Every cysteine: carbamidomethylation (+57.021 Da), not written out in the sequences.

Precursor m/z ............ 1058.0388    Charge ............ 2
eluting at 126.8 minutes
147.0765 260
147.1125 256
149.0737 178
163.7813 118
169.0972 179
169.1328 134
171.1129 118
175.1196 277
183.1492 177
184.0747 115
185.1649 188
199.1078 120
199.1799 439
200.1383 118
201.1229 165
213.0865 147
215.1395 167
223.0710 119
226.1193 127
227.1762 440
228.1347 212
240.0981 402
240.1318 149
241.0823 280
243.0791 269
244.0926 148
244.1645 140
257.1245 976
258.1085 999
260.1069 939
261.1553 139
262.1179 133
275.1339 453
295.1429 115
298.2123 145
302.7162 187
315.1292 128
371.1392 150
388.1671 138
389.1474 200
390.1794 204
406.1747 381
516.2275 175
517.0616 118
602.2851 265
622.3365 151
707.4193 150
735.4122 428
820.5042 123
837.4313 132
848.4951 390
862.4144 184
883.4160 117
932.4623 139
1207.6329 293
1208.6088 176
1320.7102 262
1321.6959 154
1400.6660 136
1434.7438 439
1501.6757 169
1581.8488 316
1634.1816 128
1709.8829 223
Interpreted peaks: y(1) +Q at 147.0765; y(2) +Q at 275.1339; y(3) +M at 406.1747; b(2) +LL at 227.1762; b(3) +A at 298.2123; b(7) at 735.4122; b(8) +L at 848.4951; b(12) at 1207.6329; b(13) +L at 1320.7102; b(14) +N at 1434.7438; b(15) +F at 1581.8488; b(16) +Q at 1709.8829; y(2)-H2O at 257.1245; y(2)-NH3 at 258.1085; y(3)-NH3 at 389.1474; a(2) at 199.1799; a(7) at 707.4193; a(8) at 820.5042
Match: LLATQAHLGSTNLNFQMQQ
Probability: 0.99
Modified residues: none; Mass error: +2.4 ppm; Cleavages seen: 11 of 18; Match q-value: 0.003; Protein's organism: Caenorhabditis elegans; Observed mass: 2114.063 Da; Peptide ends: one end was not made by the enzyme

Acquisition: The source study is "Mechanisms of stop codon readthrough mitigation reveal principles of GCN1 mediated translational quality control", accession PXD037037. The study covers Caenorhabditis elegans and Homo sapiens. Digestion protease: trypsin. MS2 spectra: HCD, acquired on Q Exactive HF.